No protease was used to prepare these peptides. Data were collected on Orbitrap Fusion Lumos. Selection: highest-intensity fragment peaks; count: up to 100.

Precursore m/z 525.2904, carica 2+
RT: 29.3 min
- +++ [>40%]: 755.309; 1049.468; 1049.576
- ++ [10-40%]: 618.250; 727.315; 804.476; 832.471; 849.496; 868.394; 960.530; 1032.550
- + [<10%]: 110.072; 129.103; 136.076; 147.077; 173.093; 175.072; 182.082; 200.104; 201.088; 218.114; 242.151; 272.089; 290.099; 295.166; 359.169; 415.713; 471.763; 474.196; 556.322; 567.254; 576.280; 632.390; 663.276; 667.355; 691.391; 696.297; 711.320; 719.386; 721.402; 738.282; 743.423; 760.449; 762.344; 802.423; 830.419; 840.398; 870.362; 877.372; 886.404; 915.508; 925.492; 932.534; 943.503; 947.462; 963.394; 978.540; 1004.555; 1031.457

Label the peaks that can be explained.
[(1049.58, "prec"), (832.47, "b7"), (849.50, "y7"), (804.48, "a7"), (960.53, "b8"), (719.39, "b6"), (978.54, "y8"), (201.09, "b2"), (943.50, "b8-NH3"), (932.53, "a8"), (200.10, "y2-H2O"), (218.11, "y2"), (691.39, "a6"), (173.09, "a2"), (471.76, "b8-H2O++"), (556.32, "b5"), (136.08, "imm Y"), (721.40, "y6")]

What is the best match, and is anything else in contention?
AEKRAYLQA
Confidence: 99%
Probably co-isolated: SSDVSHQEY [z=2] - b2 175.07, y1 182.08, b3 290.10, y5 663.28, y6 762.34, b8 870.36, y7 877.37